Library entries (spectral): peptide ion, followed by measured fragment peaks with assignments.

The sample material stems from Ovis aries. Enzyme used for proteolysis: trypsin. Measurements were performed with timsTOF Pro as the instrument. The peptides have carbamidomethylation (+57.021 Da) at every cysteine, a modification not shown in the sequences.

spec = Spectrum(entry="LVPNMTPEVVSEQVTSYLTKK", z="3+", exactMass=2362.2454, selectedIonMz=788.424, ms2=[(219.095, 7), (257.102, 7), (283.175, 10), (343.144, 31), (376.259, 6, "y(3)+"), (399.164, 9), (400.847, 6), (420.749, 10, "y(7)++"), (425.251, 6), (434.720, 6), (444.197, 24), (446.195, 18), (468.238, 8), (470.228, 7), (478.241, 9), (491.791, 7), (498.179, 6), (515.287, 7), (530.273, 6), (569.301, 11), (569.977, 13), (611.281, 6), (615.812, 9), (634.792, 6), (642.842, 16), (656.817, 8), (670.285, 7), (670.843, 8), (672.298, 7), (712.043, 22), (713.324, 6), (717.717, 42), (718.042, 100), (739.436, 13, "y(6)+"), (755.109, 8), (759.333, 7), (813.175, 7), (840.471, 19, "y(7)+"), (854.460, 28, "y(15)++"), (854.966, 35, "y(15)++ isotope"), (882.233, 10), (905.483, 18), (939.560, 6, "y(8)+"), (941.564, 6), (944.986, 6), (948.486, 6), (954.225, 7), (970.520, 8, "y(17)++"), (971.009, 16), (976.208, 6), (989.206, 7), (1015.487, 6), (1019.017, 7, "y(18)-NH3++"), (1029.034, 9), (1067.044, 11, "y(19)-H2O++"), (1067.617, 8, "y(9)+"), (1076.058, 25, "y(19)++"), (1077.055, 62), (1184.457, 7), (1196.519, 7), (1278.700, 7), (1283.688, 10, "y(11)+"), (1382.763, 8, "y(12)+"), (1382.819, 6)])
Estimated probability: 99%

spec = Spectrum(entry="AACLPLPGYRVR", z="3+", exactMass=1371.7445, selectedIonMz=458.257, ms2=[(246.127, 7), (251.852, 11), (254.152, 4), (274.184, 12, "y(2)+"), (303.167, 5), (322.215, 4), (324.187, 11), (337.993, 5), (353.210, 15), (353.235, 4), (358.797, 4), (365.706, 24, "y(6)-NH3++"), (366.000, 12), (367.802, 14), (368.802, 15), (374.221, 73, "y(6)++"), (383.823, 2), (385.815, 27), (387.812, 5), (404.823, 12), (417.677, 4), (421.761, 5), (430.755, 21, "y(7)++"), (432.218, 4), (433.194, 7), (449.276, 8), (474.266, 14), (475.167, 7), (479.287, 100, "y(8)++"), (518.812, 17), (535.827, 43, "y(9)++"), (536.338, 11), (543.277, 6), (545.315, 14), (548.256, 8), (590.344, 4), (591.322, 11, "b(11)-NH3++"), (608.358, 4), (609.348, 4), (615.845, 25, "y(10)++"), (616.324, 9), (616.884, 5), (628.382, 5), (628.418, 4), (633.348, 15, "y(5)-NH3+"), (651.363, 2, "y(11)++"), (652.365, 14), (656.380, 10), (685.406, 6), (687.390, 12), (695.356, 6), (705.406, 4), (706.408, 9), (707.398, 13), (730.411, 15, "y(6)-NH3+"), (731.391, 4), (732.411, 8), (747.425, 57, "y(6)+"), (747.903, 5), (801.469, 4), (860.510, 5, "y(7)+"), (923.521, 8), (940.524, 11, "y(8)-NH3+"), (942.539, 4)])
Estimated probability: 99%

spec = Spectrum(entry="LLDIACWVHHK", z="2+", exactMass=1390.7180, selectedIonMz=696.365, ms2=[(199.184, 10, "a(2)+"), (229.240, 7), (247.129, 6), (270.221, 7), (272.133, 11), (274.122, 6), (275.131, 6), (342.203, 100, "b(3)+"), (345.211, 5), (377.944, 5), (413.240, 29, "int(LDIA)"), (416.223, 5), (421.234, 62, "y(3)+"), (427.295, 15, "a(4)+"), (455.289, 4, "b(4)+"), (459.220, 8), (460.180, 6), (469.225, 23, "y(7)++"), (483.268, 5), (485.255, 11), (499.343, 6), (517.235, 8), (519.229, 8), (520.298, 5, "y(4)+"), (525.772, 8, "y(8)++"), (526.272, 10), (526.316, 7, "b(5)+"), (532.268, 8), (542.748, 7), (545.270, 7), (555.253, 11), (573.768, 10), (583.251, 9), (583.282, 18, "y(9)++"), (583.782, 36), (584.242, 9), (588.830, 16), (612.783, 5), (623.317, 5, "b(10)++"), (639.826, 13, "y(10)++"), (654.283, 16), (656.276, 5), (677.294, 5), (687.866, 13, "parent-NH3++"), (707.377, 7), (716.320, 6), (743.390, 6), (746.325, 10), (769.391, 6), (793.360, 5), (809.340, 10), (866.409, 40, "y(6)+"), (868.427, 6), (937.447, 58, "y(7)+"), (941.454, 5), (964.451, 5), (1023.531, 5), (1033.512, 5, "y(8)-NH3+"), (1040.567, 5), (1050.540, 10, "y(8)+"), (1063.522, 5), (1165.559, 36, "y(9)+"), (1167.551, 24), (1278.654, 6, "y(10)+")])
Estimated probability: 99%

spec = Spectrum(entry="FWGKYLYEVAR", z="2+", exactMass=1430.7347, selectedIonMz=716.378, ms2=[(220.198, 13), (247.142, 6), (259.143, 8), (274.125, 8), (275.123, 10), (306.160, 70, "a(2)+"), (311.139, 9), (334.152, 38, "b(2)+"), (336.157, 8), (345.224, 12, "y(3)+"), (346.159, 9), (355.178, 9), (359.171, 10), (365.216, 9), (371.170, 14), (382.200, 9), (391.178, 9, "b(3)+"), (392.182, 11, "int(YEV)"), (425.039, 20), (435.771, 13), (460.009, 7), (475.257, 17), (513.778, 11), (521.292, 15, "y(8)++"), (521.793, 15, "y(8)++ isotope"), (535.265, 15, "b(8)-H2O++"), (542.306, 7), (548.278, 5), (549.800, 24, "y(9)++"), (550.316, 14), (577.785, 7), (579.438, 11), (583.309, 8), (603.687, 7), (620.827, 8), (621.303, 7), (621.330, 11), (634.323, 12, "y(10)-NH3++"), (637.329, 44, "y(5)+"), (638.345, 11), (642.839, 48, "y(10)++"), (664.326, 9, "b(5)-H2O+"), (683.337, 16), (694.176, 9), (698.851, 7), (699.352, 11), (708.389, 6), (718.373, 8), (726.377, 8), (750.410, 43, "y(6)+"), (795.455, 10), (897.477, 6), (910.547, 9), (912.484, 10), (913.479, 79, "y(7)+"), (919.223, 8), (1038.564, 6), (1087.518, 6, "b(8)+"), (1098.604, 100, "y(9)+"), (1099.594, 47), (1100.572, 7), (1100.622, 7), (1140.561, 9), (1284.688, 6, "y(10)+")])
Estimated probability: 99%